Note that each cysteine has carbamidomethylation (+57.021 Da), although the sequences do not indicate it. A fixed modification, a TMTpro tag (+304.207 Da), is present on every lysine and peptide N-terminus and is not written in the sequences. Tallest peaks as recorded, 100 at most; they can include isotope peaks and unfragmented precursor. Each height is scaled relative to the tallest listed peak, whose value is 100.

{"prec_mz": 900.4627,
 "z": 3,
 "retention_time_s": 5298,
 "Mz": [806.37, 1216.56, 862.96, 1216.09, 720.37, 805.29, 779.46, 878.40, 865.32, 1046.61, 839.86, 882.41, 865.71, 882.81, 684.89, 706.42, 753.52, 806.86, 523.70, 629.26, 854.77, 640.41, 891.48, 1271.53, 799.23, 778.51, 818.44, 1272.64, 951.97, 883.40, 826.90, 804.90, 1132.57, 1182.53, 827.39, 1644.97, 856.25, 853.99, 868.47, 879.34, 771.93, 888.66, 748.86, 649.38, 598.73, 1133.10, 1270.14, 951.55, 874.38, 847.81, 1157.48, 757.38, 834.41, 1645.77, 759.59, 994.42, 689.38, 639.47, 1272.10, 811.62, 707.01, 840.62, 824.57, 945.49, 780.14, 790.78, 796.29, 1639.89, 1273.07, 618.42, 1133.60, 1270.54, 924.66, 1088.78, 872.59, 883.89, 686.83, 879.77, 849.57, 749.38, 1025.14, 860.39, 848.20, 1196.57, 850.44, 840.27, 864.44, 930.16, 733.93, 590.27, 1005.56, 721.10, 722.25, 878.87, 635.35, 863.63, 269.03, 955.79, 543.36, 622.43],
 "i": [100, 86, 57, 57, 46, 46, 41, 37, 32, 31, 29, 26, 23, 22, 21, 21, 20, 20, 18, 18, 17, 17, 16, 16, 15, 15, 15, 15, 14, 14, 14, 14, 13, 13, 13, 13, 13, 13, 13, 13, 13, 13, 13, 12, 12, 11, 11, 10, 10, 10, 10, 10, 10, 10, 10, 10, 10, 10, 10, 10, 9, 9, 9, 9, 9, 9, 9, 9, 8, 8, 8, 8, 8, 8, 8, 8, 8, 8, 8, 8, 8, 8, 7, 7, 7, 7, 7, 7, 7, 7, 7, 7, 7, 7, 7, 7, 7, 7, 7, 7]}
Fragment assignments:
b11^2 686.83
b4 759.59
b13^2 771.93
y7 780.14
y16^2 827.39
y17^2 878.40
b6 945.49
b16-H2O^2 951.55
y9 994.42
b17^2 1025.14
b7 1046.61
y10 1157.48
b9-H2O 1196.57
y11 1270.54
b10 1271.53
Best match: LELVGETPAGTGIYTIESTHYSG, 85%
Modifications: only the fixed ones; Chemical formula: C114[13C]7H188N26[15N]2O41; Matched intensity: 13%; Bond coverage: 10 of 22; Source protein: Uncharacterized protein (KY5_5610, A0A291QGE9); Protein positions: 42-64; Specificity: one end was not made by the enzyme; Stretches of unproven order: L1-V4, G5-E6, P8-G10, T15-I16, S18-G23

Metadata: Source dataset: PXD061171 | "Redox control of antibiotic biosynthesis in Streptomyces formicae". Material from Streptomyces formicae was analysed. The sample: material: whole-cell biomass; medium: SFM agar; time: 5 days growth. Proteolysis: trypsin. Tandem mass spectra were obtained on Orbitrap Eclipse by means of CID fragmentation. Expect fragment mass errors of up to 0.5 m/z.